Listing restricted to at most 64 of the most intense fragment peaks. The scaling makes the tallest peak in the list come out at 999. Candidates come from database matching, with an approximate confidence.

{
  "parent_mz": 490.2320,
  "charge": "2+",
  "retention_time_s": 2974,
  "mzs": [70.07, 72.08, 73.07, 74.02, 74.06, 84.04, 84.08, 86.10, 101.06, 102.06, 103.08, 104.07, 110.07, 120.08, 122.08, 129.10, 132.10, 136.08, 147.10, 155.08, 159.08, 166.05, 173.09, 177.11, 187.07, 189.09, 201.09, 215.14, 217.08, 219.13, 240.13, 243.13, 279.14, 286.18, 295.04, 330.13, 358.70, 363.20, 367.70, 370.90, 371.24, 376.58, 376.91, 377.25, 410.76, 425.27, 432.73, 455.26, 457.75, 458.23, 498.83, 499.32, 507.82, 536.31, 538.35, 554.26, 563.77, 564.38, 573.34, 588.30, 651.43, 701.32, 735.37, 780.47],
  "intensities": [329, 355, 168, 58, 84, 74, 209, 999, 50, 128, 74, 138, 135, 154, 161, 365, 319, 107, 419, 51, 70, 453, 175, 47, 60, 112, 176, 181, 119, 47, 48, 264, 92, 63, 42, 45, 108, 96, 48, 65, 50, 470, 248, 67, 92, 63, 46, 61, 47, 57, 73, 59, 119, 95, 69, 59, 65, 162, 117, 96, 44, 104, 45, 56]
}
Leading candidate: SEHTVFIM(+15.99) - moderate
Precursor neutral mass: 978.449 Da
Fragment annotation:
m/z 72.08: immonium V
m/z 74.06: immonium T
m/z 84.04: immonium E-H2O
m/z 86.10: immonium L/I
m/z 102.06: immonium E
m/z 110.07: immonium H
m/z 120.08: immonium F
m/z 166.05: y(1)
m/z 189.09: a(2)
m/z 215.14: y(2)-CH4SO
m/z 217.08: b(2)
m/z 279.14: y(2)
m/z 458.23: precursor-CH4SO 2+
m/z 554.26: b(5)
m/z 701.32: b(6)
Probable co-eluting peptide: AEELIHRL, charge 2, m/z 490.78; its peaks: y(1) 132.10, b(2) 201.09, b(3) 330.13, y(4) 538.35, y(5) 651.43, y(6) 780.47

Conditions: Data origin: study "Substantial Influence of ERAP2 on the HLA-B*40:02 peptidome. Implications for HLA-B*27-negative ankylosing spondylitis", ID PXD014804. The sample analysed here came from Homo sapiens. Recorded for this sample: strain: HMy2.C1R transfected with HLA-B*40:02; material: B lymphoblastoid cells; extract: HLA class I-bound peptides (W6/32 immunoaffinity, acid elution). Note that the peptides were measured with no protease digestion. Spectra were acquired by HCD fragmentation; the instrument was Q Exactive.